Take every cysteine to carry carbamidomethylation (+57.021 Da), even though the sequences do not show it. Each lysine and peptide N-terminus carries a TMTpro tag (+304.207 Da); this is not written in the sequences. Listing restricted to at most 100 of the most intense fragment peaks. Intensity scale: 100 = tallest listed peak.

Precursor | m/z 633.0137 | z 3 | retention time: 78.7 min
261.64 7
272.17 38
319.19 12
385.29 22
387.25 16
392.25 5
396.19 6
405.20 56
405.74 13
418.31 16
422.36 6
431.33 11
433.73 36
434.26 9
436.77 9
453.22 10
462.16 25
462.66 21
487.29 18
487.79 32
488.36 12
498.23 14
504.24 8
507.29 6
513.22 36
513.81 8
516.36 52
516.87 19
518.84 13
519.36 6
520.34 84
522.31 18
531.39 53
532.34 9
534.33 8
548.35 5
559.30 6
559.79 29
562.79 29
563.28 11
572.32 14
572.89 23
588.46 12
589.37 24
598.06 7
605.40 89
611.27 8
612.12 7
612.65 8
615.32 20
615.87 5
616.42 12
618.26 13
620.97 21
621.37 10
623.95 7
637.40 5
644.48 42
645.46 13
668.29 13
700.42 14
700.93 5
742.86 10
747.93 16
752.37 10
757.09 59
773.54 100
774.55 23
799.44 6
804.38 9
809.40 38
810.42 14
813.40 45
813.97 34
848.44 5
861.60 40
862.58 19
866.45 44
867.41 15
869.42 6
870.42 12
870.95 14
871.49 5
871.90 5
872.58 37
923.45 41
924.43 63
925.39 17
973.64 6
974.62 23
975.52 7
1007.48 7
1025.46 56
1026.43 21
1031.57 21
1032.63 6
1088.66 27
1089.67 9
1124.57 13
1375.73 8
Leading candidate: LIIEVTDGDDHLPR (prob. 99%)
Molecular formula: C77[13C]7H138N20[15N]2O27
Share of listed intensity explained: 47%
Precursor neutral mass: 1896.019 Da
Fragment matches: 272.17 -> y2+, 385.29 -> y3+, 522.31 -> y4+, 261.64 -> y4++, 637.40 -> y5+, 319.19 -> y5++, 752.37 -> y6+, 809.40 -> y7+, 405.20 -> y7++, 924.43 -> y8+, 462.66 -> y8++, 1025.46 -> y9+, 513.22 -> y9++, 1124.57 -> y10+, 562.79 -> y10++, 418.31 -> b1+, 531.39 -> b2+, 644.48 -> b3+, 773.54 -> b4+, 872.58 -> b5+, 973.64 -> b6+, 1088.66 -> b7+, 1375.73 -> b10+, 757.09 -> b11++, 813.40 -> b12++, 396.19 -> y7-H2O++, 1007.48 -> y9-H2O+, 747.93 -> b11-H2O++, 504.24 -> y9-H2O++ or y4-H2O+, 532.34 -> b2+ isotope, 645.46 -> b3+ isotope, 774.55 -> b4+ isotope, 810.42 -> y7+ isotope, 925.39 -> y8+ isotope, 1026.43 -> y9+ isotope, 1089.67 -> b7+ isotope

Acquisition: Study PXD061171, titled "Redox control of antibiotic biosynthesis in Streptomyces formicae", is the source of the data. The sample comes from Streptomyces formicae. Sample conditions: material: whole-cell biomass; medium: SFM agar; time: 5 days growth. The digest was prepared with trypsin. For these measurements the instrument was Orbitrap Eclipse and fragmentation was done by CID. Fragment tolerance: 0.5 m/z.